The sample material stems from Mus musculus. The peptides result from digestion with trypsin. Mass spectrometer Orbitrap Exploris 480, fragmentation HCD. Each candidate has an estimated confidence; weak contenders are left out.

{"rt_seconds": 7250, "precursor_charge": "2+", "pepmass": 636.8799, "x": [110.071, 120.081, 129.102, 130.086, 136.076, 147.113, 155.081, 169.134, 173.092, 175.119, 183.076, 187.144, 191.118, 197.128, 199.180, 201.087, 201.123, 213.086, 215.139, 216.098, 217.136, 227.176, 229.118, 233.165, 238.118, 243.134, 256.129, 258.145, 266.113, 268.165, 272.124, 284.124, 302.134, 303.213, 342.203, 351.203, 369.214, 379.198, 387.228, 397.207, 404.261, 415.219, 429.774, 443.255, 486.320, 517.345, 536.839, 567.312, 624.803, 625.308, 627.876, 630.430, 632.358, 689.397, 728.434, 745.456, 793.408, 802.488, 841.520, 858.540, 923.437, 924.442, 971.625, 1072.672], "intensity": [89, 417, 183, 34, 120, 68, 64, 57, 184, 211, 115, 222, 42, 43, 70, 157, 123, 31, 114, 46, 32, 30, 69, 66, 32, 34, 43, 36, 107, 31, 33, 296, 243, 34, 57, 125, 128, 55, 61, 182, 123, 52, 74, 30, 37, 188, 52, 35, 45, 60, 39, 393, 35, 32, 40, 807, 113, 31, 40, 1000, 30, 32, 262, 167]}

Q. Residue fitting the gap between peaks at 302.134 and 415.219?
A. The gap equals 113.085 and corresponds to leucine or isoleucine (L/I), which has a residue mass of 113.084.

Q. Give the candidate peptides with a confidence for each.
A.
#1 EATIIDILTKR 0.99

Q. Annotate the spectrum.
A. y(7) 858.54, y(6) 745.46, y(5) 630.43, b(3)-18 284.12, y(8) 971.63, b(3) 302.13, internal TI-28 187.14, y(1) 175.12, y(4) 517.35, a(2) 173.09, b(4)-18 397.21, y(9) 1072.67, b(2) 201.09, internal ID-28 201.12, y(3) 404.26, b(2)-18 183.08, internal TI 215.14, y(7)(2+) 429.77, internal II-28 199.18, internal ID 229.12, internal IID 342.20, y(9)(2+) 536.84, b(4) 415.22, internal TI-18 197.13, y(7)-17 841.52, y(6)-17 728.43, parent-18(2+) 627.88, y(8)(2+) 486.32, y(2) 303.21, internal II 227.18

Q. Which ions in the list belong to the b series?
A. b2, b3 and b4.

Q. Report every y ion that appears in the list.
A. y1, y2, y3, y4, y5, y6, y7, y8 and y9.

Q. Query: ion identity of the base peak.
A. At m/z 858.540 the ion is y(7), which denotes the last 7 residues (IDILTKR), charge 1+.

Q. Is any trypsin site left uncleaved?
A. Yes; the enzyme missed 1, after K10.